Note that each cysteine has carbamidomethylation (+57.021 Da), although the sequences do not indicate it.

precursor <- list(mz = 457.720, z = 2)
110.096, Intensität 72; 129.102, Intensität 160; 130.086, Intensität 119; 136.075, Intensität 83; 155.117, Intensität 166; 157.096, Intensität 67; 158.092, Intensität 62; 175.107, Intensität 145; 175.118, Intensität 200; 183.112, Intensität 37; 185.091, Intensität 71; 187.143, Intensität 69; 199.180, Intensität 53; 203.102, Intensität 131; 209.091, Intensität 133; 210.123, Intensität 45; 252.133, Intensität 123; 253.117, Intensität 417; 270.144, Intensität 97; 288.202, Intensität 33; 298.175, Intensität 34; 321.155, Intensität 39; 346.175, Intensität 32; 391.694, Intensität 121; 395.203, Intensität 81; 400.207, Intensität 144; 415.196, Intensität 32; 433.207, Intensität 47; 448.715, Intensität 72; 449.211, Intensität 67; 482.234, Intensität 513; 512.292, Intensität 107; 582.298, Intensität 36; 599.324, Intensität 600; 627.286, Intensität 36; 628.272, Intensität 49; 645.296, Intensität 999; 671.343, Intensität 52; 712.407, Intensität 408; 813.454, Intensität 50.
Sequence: [Delta:H(2)C(2)]-DKYSGYR (0.85)
Theoretical neutral mass: 913.4294 Da
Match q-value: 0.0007
Protein match: TonB-dependent receptor (Fjoh_1260, A5FKG9)
Protein positions: 570-576
Taxon: Flavobacterium johnsoniae
Peaks accounted for: 175.118 [y1], 395.203 [y3], 482.234 [y4], 645.296 [y5], 270.144 [b2], 433.207 [b3], 158.092 [y1-NH3], 321.155 [y2-NH3], 627.286 [y5-H2O], 628.272 [y5-NH3], 252.133 [b2-H2O], 253.117 [b2-NH3], 415.196 [b3-H2O], 448.715 [parent-H2O++], 449.211 [parent-NH3++], 136.075 [immonium Y]

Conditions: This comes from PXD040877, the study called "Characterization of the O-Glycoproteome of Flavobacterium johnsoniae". In terms of species, the sample is from Flavobacterium johnsoniae UW101. Sample conditions: strain: UW101; extract: SDS-PAGE gel bands, trypsin digest. The proteins underwent trypsin digestion. The data come from Orbitrap Fusion Lumos.